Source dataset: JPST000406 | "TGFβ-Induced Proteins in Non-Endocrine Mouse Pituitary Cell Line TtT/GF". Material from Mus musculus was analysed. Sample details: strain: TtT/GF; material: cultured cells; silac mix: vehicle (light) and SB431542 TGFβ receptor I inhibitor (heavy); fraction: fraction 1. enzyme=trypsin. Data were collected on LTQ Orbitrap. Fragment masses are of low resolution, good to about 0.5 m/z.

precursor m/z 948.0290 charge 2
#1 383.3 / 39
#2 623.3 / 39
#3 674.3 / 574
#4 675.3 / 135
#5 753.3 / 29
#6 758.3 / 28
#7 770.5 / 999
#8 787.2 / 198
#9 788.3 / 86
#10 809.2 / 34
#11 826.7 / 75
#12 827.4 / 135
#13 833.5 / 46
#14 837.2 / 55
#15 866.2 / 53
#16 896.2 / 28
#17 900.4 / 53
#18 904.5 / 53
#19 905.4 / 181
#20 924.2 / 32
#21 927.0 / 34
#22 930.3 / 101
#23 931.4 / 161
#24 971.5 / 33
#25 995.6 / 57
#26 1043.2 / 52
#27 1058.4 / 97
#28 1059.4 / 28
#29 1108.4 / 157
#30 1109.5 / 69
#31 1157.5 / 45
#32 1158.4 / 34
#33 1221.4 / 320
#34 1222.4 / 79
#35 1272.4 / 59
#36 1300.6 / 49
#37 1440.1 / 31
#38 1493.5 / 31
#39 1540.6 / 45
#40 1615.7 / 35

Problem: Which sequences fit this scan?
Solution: IEIPGLDVSALLPSDLSR
Match confidence: 0.99
Close rivals: none found

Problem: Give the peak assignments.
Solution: b6 (623.3) | y6 (674.3) | y6 13C (675.3) | y15^2 (770.5) | y7 (787.2) | y7 13C (788.3) | a8 (809.2) | y16^2 (827.4) | b8 (837.2) | a9 (896.2) | y8 (900.4) | b9 (924.2) | y9 (971.5) | y10 (1058.4) | y10 13C (1059.4) | b11 (1108.4) | b11 13C (1109.5) | y11 (1157.5) | y11 13C (1158.4) | b12 (1221.4) | b12 13C (1222.4) | y12 (1272.4) | b13-H2O (1300.6) | b16-H2O (1615.7)

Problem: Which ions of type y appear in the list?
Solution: y6, y7, y8, y9, y10, y11, y12, y15 and y16.